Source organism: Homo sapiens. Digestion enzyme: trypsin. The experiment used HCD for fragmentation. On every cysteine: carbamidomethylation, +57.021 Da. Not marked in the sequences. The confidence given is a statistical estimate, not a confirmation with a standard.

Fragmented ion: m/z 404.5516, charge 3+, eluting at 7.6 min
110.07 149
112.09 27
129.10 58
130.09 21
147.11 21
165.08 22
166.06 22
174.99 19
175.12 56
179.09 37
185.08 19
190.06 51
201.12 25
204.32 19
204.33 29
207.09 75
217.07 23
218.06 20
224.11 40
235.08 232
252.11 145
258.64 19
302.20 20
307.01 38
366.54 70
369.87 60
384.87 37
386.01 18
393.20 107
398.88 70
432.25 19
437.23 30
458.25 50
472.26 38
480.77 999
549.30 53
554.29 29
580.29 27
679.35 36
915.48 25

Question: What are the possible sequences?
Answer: NHPR(+28.03)VYQNR (90%)

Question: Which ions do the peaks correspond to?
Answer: 110.07 = imm. H; 112.09 = imm. R-NH3; 175.12 = y1; 224.11 = a2; 235.08 = b2-NH3; 252.11 = b2; 258.64 = b4-NH3++; 366.54 = y8+++; 398.88 = precursor-NH3+++; 432.25 = y6++; 472.26 = y7-NH3++; 480.77 = y7++; 549.30 = y8++; 580.29 = y4; 679.35 = y5